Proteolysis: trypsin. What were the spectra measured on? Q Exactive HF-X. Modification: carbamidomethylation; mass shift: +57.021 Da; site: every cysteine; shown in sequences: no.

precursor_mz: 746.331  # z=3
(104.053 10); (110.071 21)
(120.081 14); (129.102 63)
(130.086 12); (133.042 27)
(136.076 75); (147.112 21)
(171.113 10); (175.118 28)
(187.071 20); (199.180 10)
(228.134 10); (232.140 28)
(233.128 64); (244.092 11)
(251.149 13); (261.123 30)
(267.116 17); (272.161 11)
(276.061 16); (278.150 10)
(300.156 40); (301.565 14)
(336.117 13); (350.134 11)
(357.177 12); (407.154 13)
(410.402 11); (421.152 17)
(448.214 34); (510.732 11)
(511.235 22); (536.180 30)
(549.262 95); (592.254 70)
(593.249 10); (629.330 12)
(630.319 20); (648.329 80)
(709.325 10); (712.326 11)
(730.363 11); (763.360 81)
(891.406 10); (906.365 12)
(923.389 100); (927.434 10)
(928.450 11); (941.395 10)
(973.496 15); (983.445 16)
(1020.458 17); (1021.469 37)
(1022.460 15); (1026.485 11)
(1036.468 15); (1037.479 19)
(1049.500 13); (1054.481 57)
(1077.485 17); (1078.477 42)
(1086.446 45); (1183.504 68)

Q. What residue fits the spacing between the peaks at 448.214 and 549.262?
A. The difference is 101.048, which corresponds to threonine (T), residue mass 101.048.

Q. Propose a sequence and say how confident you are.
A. {"LKGYDAYDGAPYCDVTSEGR": 0.98}

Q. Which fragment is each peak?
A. 133.04 [imm. C(cam)], 136.08 [imm. Y], 175.12 [y(1)], 187.07 [int. DA], 232.14 [y(2)], 233.13 [int. PY-CO], 244.09 [int. DGA], 261.12 [int. PY], 336.12 [int. GYD], 350.13 [int. YDA], 407.15 [int. GYDA], 421.15 [int. PYC], 448.21 [y(4)], 536.18 [int. PYCD], 549.26 [y(5)], 592.25 [y(10) 2+], 630.32 [b(6)-H2O], 648.33 [b(6)], 763.36 [y(7)], 906.37 [y(8)-NH3], 923.39 [y(8)], 983.45 [b(9)], 1026.49 [a(10)], 1036.47 [b(10)-H2O], 1037.48 [b(10)-H2O M+1], 1054.48 [b(10)], 1086.45 [y(9)], 1183.50 [y(10)]

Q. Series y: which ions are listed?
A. y1, y2, y4, y5, y7, y8, y9 and y10.